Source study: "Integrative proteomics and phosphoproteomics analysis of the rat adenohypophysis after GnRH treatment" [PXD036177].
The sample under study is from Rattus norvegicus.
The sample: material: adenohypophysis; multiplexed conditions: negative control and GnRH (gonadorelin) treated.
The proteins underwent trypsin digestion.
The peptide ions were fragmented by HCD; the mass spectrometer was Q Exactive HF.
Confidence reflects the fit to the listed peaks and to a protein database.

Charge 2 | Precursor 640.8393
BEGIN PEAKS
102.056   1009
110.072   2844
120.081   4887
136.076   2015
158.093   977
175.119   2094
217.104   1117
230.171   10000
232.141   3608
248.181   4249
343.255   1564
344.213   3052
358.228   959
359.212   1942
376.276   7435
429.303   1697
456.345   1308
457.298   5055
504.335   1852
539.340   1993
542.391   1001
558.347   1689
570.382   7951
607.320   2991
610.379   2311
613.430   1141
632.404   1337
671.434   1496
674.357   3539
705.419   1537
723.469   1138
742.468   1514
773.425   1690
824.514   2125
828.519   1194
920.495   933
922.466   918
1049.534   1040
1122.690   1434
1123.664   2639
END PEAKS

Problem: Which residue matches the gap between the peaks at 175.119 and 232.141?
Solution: A gap of 57.022 fits glycine (G), residue mass 57.021.

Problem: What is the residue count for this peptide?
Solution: Length: 9 residues.

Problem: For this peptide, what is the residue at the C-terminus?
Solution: Arginine, i.e. R.

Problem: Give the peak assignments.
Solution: cleaved tag at 230.171, imm. F at 120.081, y2 at 232.141, b4 at 674.357, y5 at 607.320, y1 at 175.119, b1 at 359.212, b5 at 773.425, b7 at 1049.534, imm. E at 102.056, y1-NH3 at 158.093, b6 at 920.495, y8 at 922.466

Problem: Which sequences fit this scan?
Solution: [TMT6plex]-EISDVFEGR
Conf.: 99%

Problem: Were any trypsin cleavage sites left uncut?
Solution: There are none.

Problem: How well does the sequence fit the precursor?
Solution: By calculation the m/z is 640.8378, which means an error of +2.3 ppm.